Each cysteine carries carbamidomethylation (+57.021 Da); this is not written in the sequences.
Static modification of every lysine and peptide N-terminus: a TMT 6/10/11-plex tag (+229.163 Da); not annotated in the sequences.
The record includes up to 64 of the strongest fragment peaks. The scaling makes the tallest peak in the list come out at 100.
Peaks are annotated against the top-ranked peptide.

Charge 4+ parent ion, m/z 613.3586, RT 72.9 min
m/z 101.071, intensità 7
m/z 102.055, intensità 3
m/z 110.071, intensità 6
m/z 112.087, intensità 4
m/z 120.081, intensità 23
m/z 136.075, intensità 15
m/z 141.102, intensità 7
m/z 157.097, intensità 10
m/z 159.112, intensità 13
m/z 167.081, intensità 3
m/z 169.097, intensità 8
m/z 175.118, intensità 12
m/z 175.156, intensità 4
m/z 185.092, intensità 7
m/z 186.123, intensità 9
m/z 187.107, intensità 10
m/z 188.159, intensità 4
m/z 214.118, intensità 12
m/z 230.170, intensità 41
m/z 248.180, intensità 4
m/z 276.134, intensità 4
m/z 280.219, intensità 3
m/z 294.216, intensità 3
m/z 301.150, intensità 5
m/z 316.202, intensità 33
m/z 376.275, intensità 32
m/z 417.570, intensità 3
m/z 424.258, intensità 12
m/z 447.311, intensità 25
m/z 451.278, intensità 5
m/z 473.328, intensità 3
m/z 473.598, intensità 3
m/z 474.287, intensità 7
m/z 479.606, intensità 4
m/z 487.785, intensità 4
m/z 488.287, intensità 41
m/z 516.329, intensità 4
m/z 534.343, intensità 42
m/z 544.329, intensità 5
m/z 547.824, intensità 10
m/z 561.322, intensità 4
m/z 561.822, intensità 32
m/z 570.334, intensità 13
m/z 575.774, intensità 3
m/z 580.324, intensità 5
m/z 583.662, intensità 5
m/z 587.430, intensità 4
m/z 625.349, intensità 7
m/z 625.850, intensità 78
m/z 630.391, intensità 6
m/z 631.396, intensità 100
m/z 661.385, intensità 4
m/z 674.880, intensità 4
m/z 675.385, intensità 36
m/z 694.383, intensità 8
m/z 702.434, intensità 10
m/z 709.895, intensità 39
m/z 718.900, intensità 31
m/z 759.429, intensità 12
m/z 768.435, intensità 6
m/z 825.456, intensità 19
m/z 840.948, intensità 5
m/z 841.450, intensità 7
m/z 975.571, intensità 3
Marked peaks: y1 +K at 376.28, y2 +A at 447.31, y3 +S at 534.34, y4 +P at 631.40, y4++ at 316.20, y5 +A at 702.43, b1 +K at 587.43, b1++ at 294.22, b3++ +ME at 424.26, b4 +Q at 975.57, b4++ at 488.29, b5++ +F at 561.82, b6++ +Q at 625.85, b7++ +V at 675.39, b8++ +S at 718.90, b9++ +V at 768.44, b10++ +N at 825.46, y3-H2O at 516.33, b8-H2O++ at 709.90, b9-H2O++ at 759.43, int. AP-CO at 141.10, int. PS-CO at 157.10, int. VS-CO at 159.11, int. PS-H2O at 167.08, int. AP at 169.10, int. PS at 185.09, int. VN-CO at 186.12, int. VS at 187.11, int. VN at 214.12, int. QF at 276.13, int. SVN at 301.15, immonium Q at 101.07, immonium E at 102.06, immonium F at 120.08, tag ion at 230.17
Ranking:
- KMEQFQVSVNVAPSAK (99%)
Elemental formula: C101[13C]12H187N24[15N]3O30S
Calculated mass: 2449.3972 Da
Share of listed intensity explained: 81%
Bonds covered: 14 of 15
Protein match: Inter-alpha-trypsin inhibitor heavy chain 4 (ITIH4, A0ABI7XZM6)
Protein positions: 179-194
Protein's organism: Felis catus
Neutral mass: 2449.405 Da

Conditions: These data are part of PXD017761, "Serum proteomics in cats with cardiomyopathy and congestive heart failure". In terms of species, the sample is from Felis catus. Digestion enzyme: trypsin. Instrument | Q Exactive.